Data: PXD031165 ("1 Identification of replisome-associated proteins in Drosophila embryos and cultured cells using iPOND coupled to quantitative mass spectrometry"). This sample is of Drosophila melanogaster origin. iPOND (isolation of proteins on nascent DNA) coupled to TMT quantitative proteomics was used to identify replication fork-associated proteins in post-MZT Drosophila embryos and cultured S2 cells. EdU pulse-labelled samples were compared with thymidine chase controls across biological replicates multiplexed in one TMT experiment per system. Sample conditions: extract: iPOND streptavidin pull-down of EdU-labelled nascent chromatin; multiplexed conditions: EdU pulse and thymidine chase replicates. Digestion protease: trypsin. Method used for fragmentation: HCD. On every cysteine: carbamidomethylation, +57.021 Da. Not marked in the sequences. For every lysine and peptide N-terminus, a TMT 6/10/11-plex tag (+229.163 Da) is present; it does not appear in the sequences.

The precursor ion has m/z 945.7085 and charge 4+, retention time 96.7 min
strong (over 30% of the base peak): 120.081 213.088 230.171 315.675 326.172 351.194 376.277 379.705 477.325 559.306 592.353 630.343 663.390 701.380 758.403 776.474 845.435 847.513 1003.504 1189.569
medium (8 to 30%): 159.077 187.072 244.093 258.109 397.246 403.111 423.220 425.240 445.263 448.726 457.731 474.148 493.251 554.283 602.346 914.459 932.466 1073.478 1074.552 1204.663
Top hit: SGAGGAAGSSAADAGDDDVPDLVENFEEVAIADTK (prob. 0.99)
Mass error: -0.4 ppm | Bond coverage: 16 of 34 | Protein's organism: Drosophila melanogaster
Marked peaks:
- Imm-F, 120.08
- int(SA), 159.08
- int(AD), 187.07
- int(PD), 213.09
- cleaved tag, 230.17
- int(EN), 244.09
- int(AAD), 258.11
- int(PDL), 326.17
- y1, 376.28
- int(GDDD), 403.11
- int(VPDL), 425.24
- b3, 445.26
- y2, 477.33
- int(PDLVE), 554.28
- b5, 559.31
- y3, 592.35
- a6, 602.35
- b6, 630.34
- y4, 663.39
- b7, 701.38
- b8, 758.40
- y5, 776.47
- b9, 845.44
- y6, 847.51
- b10-H2O, 914.46
- b10, 932.47
- b11, 1003.50
- b13, 1189.57
- y9, 1204.66